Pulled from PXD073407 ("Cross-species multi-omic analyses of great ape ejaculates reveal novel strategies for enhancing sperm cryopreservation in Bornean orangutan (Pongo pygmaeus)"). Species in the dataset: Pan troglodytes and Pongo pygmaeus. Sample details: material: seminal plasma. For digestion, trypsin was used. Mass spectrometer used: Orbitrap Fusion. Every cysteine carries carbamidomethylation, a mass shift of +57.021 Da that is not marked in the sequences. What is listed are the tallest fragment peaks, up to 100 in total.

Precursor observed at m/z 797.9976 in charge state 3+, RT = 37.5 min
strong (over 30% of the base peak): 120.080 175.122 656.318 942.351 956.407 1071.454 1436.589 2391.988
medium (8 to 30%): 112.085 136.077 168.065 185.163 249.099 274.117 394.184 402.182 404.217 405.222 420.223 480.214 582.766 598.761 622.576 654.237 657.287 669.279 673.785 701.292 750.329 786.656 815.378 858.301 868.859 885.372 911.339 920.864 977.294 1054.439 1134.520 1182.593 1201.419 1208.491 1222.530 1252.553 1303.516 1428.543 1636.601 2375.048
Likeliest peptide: no reliable match